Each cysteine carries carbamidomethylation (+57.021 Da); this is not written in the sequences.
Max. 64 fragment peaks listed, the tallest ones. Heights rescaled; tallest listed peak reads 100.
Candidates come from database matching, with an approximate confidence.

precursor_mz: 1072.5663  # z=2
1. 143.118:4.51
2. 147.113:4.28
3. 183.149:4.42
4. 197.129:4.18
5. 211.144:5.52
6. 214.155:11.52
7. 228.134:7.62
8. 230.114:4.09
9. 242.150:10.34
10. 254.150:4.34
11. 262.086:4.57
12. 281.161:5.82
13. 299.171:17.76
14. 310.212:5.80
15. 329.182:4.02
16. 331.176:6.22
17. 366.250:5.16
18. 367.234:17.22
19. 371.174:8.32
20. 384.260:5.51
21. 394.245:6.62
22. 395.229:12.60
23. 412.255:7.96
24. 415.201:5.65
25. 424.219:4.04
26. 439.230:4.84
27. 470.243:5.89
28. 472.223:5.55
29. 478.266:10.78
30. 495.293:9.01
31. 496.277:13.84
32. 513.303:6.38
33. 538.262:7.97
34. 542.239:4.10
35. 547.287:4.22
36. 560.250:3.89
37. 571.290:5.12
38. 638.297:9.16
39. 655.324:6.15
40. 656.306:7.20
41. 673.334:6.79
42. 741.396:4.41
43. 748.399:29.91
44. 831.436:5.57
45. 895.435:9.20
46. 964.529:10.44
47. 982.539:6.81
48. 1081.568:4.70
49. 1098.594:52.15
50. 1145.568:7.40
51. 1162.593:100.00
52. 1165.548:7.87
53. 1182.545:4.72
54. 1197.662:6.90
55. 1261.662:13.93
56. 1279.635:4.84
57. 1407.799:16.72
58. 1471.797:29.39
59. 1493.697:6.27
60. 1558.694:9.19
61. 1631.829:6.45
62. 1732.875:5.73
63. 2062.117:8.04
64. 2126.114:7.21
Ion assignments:
ion	m/z
y1 +K	147.113
y3 +NY	424.219
y4 +N	538.262
y6 +PI	748.399
y7 +M[+15.9949]	895.435
y10 +PGI	1162.593
y11 +V	1261.662
y13 +PI	1471.797
y14 +C	1631.829
y15 +T	1732.875
b2 +QI	242.150
b3 +G	299.171
b4 +I	412.255
b5 +T	513.303
b6 +C	673.334
b9 +PIV	982.539
y7-64	831.436
y10-64	1098.594
y10-17	1145.568
y11-64	1197.662
y13-64	1407.799
b3-18	281.161
b4-18	394.245
b4-17	395.229
b5-18	495.293
b5-17	496.277
b6-18	655.324
b6-17	656.306
b9-18	964.529
a2	214.155
a4	384.260
int(PI-28)	183.149
int(VP)	197.129
int(PI)	211.144
int(IN)	228.134
int(VPG)	254.150
int(TC)	262.086
int(PIV)	310.212
int(IVPG)	367.234
int(CPI)	371.174
int(PGIM[+15.9949])	415.201
int(PINN)	439.230
int(CPIV)	470.243
int(ITCP)	472.223
Candidate: QIGITCPIVPGIM[+15.9949]PINNYK
Estimated confidence: favoured
Alternatives: QLGITCPIVPGIM[+15.9949]PINNYK [outside chance]
Mass alone cannot separate the I and L versions.
Measured neutral mass: 2143.118 Da

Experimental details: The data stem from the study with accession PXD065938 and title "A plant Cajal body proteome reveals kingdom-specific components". The sample was prepared from Nicotiana benthamiana. The sample: material: leaf; extract: streptavidin-enriched biotinylated proteins; treatment: biotin labelling; method: Q Exactive HF, top7; pooled peak list. Enzymatic digestion was performed using trypsin. Multiply charged fragments may be listed at their singly charged m/z, since the data were charge-deconvoluted.